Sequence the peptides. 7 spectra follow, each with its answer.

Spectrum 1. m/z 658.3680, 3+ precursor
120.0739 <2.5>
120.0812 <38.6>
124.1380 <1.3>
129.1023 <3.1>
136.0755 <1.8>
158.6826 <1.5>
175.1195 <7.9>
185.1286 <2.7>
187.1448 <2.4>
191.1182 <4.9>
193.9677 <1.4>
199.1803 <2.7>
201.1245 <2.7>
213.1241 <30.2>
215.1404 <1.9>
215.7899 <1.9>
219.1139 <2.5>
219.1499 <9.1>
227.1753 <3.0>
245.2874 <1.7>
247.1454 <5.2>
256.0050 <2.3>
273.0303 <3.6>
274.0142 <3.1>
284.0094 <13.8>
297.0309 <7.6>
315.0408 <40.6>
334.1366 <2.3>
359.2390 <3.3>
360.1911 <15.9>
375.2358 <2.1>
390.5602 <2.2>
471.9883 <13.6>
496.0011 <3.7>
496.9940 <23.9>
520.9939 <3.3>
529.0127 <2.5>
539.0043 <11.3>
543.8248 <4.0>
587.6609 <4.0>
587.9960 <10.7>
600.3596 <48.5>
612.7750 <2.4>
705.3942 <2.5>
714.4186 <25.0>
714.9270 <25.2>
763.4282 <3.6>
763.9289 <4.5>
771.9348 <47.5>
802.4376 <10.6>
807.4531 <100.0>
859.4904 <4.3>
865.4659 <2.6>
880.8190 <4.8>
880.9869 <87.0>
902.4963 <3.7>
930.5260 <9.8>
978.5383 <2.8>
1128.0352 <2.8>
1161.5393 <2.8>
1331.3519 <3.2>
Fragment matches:
immonium F 120.0812
y1 175.1195
a2 185.1286
internal FA-CO 191.1182
b2 213.1241
internal FA 219.1139
internal VF-CO 219.1499
internal VF 247.1454
internal FAD 334.1366
y3 359.2390
b3 360.1911
y10^2 543.8248
y16^3 587.6609
y11^2 600.3596
y13^2 714.4186
y14-NH3^2 763.4282
y14-NH3^2+i 763.9289
y14^2 771.9348
y15^2 807.4531
y8 859.4904
y16^2 880.9869
y9 930.5260
Peptide: [+42.0106]-AVFADLDLRAGSDLKALR, 0.99

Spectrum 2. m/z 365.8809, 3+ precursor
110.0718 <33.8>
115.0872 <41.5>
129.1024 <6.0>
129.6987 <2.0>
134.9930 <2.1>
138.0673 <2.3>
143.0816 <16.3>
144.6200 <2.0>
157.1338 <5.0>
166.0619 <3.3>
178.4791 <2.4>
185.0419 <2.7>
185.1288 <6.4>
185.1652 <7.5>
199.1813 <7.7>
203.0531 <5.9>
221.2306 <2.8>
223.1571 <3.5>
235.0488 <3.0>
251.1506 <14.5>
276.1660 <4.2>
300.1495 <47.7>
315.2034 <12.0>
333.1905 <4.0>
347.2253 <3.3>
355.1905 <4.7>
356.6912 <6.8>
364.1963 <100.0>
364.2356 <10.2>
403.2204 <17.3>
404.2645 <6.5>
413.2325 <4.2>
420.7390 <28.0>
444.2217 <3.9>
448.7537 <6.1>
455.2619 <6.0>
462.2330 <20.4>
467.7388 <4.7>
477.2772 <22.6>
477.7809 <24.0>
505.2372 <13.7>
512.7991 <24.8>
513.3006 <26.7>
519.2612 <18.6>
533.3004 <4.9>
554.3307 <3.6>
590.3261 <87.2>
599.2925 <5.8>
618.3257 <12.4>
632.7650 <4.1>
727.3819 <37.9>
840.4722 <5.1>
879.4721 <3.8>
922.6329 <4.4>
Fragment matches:
immonium H 110.0718
a2 115.0872
y1-H2O 129.1024
b2 143.0816
internal AL-CO 157.1338
internal AL 185.1288
internal LH-CO 223.1571
internal LH 251.1506
y6-H2O^2 355.1905
y6^2 364.1963
internal LLH 364.2356
y3 404.2645
y7^2 420.7390
internal GETR 444.2217
y8^2 477.2772
y8^2+i 477.7809
y9^2 512.7991
y9^2+i 513.3006
y4 533.3004
y5 590.3261
y6 727.3819
y7 840.4722
Peptide: AALLHGETRK, 0.99

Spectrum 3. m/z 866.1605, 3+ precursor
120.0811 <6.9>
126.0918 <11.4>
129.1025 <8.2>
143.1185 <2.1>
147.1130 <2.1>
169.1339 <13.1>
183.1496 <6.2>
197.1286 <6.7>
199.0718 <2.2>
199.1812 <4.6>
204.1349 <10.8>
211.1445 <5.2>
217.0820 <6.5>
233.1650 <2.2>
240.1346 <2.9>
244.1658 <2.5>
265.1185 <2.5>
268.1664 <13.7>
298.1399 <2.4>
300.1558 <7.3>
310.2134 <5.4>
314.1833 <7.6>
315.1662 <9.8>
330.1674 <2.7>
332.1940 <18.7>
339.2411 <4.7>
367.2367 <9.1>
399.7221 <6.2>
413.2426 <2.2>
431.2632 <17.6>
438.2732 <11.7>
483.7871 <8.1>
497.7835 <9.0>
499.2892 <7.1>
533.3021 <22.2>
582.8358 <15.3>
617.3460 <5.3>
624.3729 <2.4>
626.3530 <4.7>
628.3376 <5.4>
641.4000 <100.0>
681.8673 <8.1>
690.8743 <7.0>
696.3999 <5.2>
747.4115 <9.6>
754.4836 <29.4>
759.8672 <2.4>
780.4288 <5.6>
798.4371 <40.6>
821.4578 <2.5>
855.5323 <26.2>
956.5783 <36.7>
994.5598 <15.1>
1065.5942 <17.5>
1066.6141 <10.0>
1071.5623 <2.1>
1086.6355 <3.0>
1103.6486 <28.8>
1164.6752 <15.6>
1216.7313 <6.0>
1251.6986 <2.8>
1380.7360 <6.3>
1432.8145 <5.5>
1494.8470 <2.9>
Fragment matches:
b2-H2O^2 120.0811
immonium K(ac)-NH3 126.0918
y1-H2O 129.1025
immonium K(ac) 143.1185
y1 147.1130
internal PV-CO 169.1339
internal LP-CO 183.1496
internal PV 197.1286
internal SE-H2O 199.0718
y2 204.1349
internal LP 211.1445
internal SE 217.0820
b2-NH3 240.1346
internal K[+42.0106]P 268.1664
internal EK[+42.0106] 300.1558
internal PIV 310.2134
y3-H2O 314.1833
y3-NH3 315.1662
internal SEL 330.1674
y3 332.1940
internal K[+42.0106]PV 367.2367
b6^2 399.7221
internal IEK[+42.0106] 413.2426
y4 431.2632
internal K[+42.0106]PVA 438.2732
b8^2 497.7835
b4 499.2892
b9^2 533.3021
b10^2 582.8358
b11-H2O^2 617.3460
y6-NH3 624.3729
b11^2 626.3530
b5 628.3376
y6 641.4000
b12-H2O^2 681.8673
b12^2 690.8743
b13^2 747.4115
y7 754.4836
b6-H2O 780.4288
b6 798.4371
y8 855.5323
y9 956.5783
b8 994.5598
b9 1065.5942
y10 1103.6486
b10 1164.6752
y11 1216.7313
b11 1251.6986
b12 1380.7360
y13 1432.8145
Peptide: KQEIEK[+42.0106]PVAVSELFTTLPIVQGK, 0.98

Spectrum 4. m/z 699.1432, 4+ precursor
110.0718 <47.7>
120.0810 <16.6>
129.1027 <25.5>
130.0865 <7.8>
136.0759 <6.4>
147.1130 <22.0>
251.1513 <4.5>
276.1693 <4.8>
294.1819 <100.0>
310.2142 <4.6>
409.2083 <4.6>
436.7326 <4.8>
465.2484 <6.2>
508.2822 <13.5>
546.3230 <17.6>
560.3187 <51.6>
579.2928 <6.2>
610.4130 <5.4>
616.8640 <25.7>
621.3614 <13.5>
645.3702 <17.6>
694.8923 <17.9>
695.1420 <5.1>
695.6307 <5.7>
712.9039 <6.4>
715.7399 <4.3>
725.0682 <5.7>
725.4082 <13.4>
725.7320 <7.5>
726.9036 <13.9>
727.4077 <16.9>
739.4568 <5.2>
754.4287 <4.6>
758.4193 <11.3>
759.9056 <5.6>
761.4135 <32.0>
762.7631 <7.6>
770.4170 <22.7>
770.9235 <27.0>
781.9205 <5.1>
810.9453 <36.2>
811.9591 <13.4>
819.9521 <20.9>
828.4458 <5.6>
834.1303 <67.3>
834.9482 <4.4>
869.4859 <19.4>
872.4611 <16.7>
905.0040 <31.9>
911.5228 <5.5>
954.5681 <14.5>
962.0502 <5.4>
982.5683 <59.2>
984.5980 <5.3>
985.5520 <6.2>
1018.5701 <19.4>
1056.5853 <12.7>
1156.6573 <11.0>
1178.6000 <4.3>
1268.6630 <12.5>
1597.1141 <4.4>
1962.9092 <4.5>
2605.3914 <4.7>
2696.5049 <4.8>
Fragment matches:
immonium H 110.0718
immonium F 120.0810
y1-H2O 129.1027
y1-NH3 130.0865
immonium Y 136.0759
y1 147.1130
internal HL 251.1513
y2-H2O 276.1693
y2 294.1819
y3 409.2083
y7^2 436.7326
internal HIVD 465.2484
y4 508.2822
b11^2 560.3187
b12^2 616.8640
y5 621.3614
b13^2 645.3702
parent-NH3^4 694.8923
parent-NH3^4+i 695.1420
b21^3 725.0682
b21^3+i 725.4082
b14^2 726.9036
b14^2+i 727.4077
y6 758.4193
b15-H2O^2 761.4135
b22^3 762.7631
b15^2 770.4170
b15^2+i 770.9235
b16-H2O^2 810.9453
b16^2 819.9521
b24^3 834.1303
b17^2 869.4859
y7 872.4611
b18^2 905.0040
b9 911.5228
a10 954.5681
b10 982.5683
y8 985.5520
b20^2 1018.5701
y9 1056.5853
Peptide: ALRGLVETAAHLGYSVVAINHIVDFK, 0.99

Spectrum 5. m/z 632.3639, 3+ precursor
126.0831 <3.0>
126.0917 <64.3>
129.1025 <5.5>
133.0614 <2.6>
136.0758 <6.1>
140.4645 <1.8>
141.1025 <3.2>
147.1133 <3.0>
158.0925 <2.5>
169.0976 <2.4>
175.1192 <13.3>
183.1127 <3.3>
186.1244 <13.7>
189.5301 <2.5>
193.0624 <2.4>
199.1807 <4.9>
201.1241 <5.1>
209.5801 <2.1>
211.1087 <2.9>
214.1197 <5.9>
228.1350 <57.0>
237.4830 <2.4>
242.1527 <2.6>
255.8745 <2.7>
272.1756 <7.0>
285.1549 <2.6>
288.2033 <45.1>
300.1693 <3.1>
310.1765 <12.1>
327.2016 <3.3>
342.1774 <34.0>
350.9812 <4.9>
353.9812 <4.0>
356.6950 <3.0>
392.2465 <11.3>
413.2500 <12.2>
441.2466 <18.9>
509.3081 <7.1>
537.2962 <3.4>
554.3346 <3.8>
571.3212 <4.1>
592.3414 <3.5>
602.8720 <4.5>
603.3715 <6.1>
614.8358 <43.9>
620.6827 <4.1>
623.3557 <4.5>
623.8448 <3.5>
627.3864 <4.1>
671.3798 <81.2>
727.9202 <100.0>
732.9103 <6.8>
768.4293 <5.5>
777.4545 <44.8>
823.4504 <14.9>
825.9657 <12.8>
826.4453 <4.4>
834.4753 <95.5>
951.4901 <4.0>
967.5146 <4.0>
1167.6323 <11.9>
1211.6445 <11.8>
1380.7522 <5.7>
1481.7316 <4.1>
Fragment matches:
y1-NH3 158.0925
y1 175.1192
internal IS-H2O 183.1127
internal NV-CO 186.1244
internal IS 201.1241
b2-NH3 211.1087
internal NV 214.1197
b2 228.1350
y2 288.2033
internal NVI 327.2016
b3 342.1774
y6^2 392.2465
a4 413.2500
b4 441.2466
b5 554.3346
y10^2 571.3212
y11^2 614.8358
y5 627.3864
y12^2 671.3798
y13^2 727.9202
y14^2 777.4545
y15-NH3^2 825.9657
y15^2 834.4753
y11-NH3 1211.6445
Peptide: [+42.0106]-GKNVIISSAAERPLEIR, 0.98

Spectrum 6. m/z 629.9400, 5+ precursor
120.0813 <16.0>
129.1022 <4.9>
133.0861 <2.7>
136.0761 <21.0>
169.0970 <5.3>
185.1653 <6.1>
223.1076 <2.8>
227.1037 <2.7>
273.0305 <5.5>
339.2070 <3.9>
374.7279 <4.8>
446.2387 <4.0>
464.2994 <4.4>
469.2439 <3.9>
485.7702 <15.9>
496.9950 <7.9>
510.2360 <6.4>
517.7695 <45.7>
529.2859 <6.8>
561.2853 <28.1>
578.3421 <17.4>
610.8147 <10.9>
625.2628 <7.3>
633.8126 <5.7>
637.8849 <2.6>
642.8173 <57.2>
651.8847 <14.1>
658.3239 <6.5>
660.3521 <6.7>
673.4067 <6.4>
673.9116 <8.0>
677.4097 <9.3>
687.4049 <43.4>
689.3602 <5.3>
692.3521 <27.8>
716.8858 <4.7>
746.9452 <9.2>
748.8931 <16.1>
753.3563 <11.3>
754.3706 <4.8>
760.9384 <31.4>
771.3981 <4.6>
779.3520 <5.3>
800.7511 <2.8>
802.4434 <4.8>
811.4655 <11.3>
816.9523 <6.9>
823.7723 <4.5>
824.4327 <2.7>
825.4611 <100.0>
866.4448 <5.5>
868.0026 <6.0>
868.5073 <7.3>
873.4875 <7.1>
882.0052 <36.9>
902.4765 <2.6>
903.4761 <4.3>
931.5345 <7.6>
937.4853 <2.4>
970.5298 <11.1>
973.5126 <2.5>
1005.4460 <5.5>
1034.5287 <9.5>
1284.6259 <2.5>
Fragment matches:
immonium F 120.0813
immonium Y 136.0761
internal PA 169.0970
b6^2 339.2070
b7^2 374.7279
y4-CH4SO 446.2387
b4 464.2994
y8^2 469.2439
y9-CH4SO^2 485.7702
y4 510.2360
y9^2 517.7695
y10-CH4SO^2 529.2859
y10^2 561.2853
b5 578.3421
y11-CH4SO^2 610.8147
y5 625.2628
y11-H2O^2 633.8126
y11^2 642.8173
b12^2 651.8847
y12-CH4SO^2 660.3521
b6 677.4097
b13^2 687.4049
y6-CH4SO 689.3602
y12^2 692.3521
y13^2 748.8931
y6 753.3563
b14^2 760.9384
y7-CH4SO 802.4434
b15-NH3^2 816.9523
y22^3 823.7723
b15^2 825.4611
y7 866.4448
b16-NH3^2 873.4875
b16^2 882.0052
b17^2 931.5345
y8 937.4853
y9-CH4SO 970.5298
y9 1034.5287
y11 1284.6259
Peptide: RPPINVAIDRGLAFELVYSPAIKDSTM[+15.9949]R, 0.90

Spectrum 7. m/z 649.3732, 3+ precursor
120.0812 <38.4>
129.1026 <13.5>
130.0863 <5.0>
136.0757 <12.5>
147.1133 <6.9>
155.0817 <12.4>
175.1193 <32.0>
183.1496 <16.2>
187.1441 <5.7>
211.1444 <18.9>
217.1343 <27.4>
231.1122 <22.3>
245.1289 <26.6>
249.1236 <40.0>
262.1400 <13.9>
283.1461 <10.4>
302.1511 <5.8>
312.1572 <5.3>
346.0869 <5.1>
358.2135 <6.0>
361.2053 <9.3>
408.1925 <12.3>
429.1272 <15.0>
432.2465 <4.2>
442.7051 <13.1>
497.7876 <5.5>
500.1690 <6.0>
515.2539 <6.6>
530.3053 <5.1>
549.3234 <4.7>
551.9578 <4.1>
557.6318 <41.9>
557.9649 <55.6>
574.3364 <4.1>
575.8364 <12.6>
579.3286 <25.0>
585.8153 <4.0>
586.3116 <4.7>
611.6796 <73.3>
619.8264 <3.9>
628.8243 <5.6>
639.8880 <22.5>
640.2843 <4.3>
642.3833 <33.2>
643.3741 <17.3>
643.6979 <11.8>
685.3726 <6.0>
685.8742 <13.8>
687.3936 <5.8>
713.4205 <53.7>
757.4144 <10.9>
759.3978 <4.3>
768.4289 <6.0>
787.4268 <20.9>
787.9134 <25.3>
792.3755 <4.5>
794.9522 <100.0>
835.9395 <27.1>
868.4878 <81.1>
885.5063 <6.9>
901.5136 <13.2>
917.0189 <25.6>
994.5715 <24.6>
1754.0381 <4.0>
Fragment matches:
immonium F 120.0812
immonium Y 136.0757
y1 175.1193
a2 183.1496
b2 211.1444
internal PF-CO 217.1343
internal PF 245.1289
b3 358.2135
internal PFY 408.1925
y9^2 497.7876
y13^3 530.3053
y10^2 575.8364
y14^3 579.3286
y15^3 611.6796
y11^2 639.8880
parent-H2O^3 643.3741
parent-NH3^3 643.6979
b11^2 687.3936
y12^2 713.4205
y13^2 794.9522
y14^2 868.4878
y15^2 917.0189
y9 994.5715
Peptide: LPFYFKRPPINVAIDR, 0.99

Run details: Organism: Homo sapiens. The proteins were cleaved with trypsin. Fragmented by HCD.